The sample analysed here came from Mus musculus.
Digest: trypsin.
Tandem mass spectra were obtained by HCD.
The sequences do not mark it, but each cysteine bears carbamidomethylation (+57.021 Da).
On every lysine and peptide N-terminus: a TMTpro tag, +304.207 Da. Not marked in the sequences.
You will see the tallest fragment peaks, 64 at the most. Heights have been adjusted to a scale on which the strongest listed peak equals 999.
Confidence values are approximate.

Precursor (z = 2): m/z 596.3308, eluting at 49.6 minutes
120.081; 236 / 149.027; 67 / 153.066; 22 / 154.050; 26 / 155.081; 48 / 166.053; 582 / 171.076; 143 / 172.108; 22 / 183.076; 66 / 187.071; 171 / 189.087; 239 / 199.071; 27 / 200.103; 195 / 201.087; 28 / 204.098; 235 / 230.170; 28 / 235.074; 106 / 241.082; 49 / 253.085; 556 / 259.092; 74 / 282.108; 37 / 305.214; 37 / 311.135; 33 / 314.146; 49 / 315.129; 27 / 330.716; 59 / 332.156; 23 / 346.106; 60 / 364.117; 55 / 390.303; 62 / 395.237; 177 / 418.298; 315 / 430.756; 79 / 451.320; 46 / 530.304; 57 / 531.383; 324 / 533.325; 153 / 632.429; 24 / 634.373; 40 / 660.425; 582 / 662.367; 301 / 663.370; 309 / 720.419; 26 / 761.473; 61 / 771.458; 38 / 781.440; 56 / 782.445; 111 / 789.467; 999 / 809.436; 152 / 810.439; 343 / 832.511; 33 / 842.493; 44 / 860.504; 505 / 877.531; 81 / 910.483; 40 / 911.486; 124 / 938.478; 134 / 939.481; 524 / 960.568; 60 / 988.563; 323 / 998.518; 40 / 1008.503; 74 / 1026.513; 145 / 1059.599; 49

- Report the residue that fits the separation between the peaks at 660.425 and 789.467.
  Observed difference: 129.042. Matching residue: glutamate (E). Residue mass: 129.043.

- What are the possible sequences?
  1. LLEEAQAN | 99%

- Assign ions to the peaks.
  187.07 [y2-NH3], 204.10 [y2], 305.21 [tag ion], 314.15 [y3-H2O], 315.13 [y3-NH3], 332.16 [y3], 390.30 [a1], 418.30 [b1], 531.38 [b2], 632.43 [a3], 660.43 [b3], 761.47 [a4], 771.46 [b4-H2O], 789.47 [b4], 832.51 [a5], 842.49 [b5-H2O], 860.50 [b5], 960.57 [a6], 988.56 [b6], 1059.60 [b7]

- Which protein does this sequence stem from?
  Sickle tail protein (Skt, A2AQ25), residues 995 to 1002; it is shared, with other genes numbering 1.

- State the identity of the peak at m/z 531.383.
  m/z 531.383: b2, the first 2 residues (LL), charge 1+.